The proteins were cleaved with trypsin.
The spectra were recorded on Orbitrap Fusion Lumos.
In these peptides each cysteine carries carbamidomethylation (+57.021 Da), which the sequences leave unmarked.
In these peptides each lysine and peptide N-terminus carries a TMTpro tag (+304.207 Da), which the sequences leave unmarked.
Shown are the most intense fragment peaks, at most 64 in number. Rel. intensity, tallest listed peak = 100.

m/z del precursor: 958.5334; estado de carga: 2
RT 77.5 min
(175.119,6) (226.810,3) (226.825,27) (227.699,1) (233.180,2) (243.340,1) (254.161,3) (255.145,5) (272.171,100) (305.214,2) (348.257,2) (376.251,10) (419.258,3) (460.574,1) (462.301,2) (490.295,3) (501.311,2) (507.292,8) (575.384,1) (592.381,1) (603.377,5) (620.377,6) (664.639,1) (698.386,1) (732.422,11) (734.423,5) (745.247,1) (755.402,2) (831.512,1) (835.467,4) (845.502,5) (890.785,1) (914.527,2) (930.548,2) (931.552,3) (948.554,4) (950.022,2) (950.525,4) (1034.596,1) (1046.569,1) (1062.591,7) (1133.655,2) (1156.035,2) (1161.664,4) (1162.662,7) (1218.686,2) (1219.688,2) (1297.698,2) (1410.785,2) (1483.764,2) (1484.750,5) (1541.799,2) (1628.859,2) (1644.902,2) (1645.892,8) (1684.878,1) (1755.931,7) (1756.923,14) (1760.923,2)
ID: AMLNTLNVGPTLDPR (99%)
Elemental formula: C77[13C]7H143N21[15N]2O25S
Matched intensity: 58%
Bonds covered: 11 of 14
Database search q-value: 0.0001
Fragment assignments: 175.119 [y1], 254.161 [y2-H2O], 255.145 [y2-NH3], 272.171 [y2], 305.214 [intact tag], 348.257 [a1], 376.251 [b1], 507.292 [b2], 592.381 [a3], 620.377 [b3], 698.386 [y6], 734.423 [b4], 755.402 [y7], 835.467 [b5], 930.548 [b6-H2O], 948.554 [b6], 950.022 [precursor-NH3^2], 950.525 [precursor-NH3^2 isotope], 1034.596 [a7], 1062.591 [b7], 1161.664 [b8], 1218.686 [b9], 1219.688 [b9 isotope], 1644.902 [b13]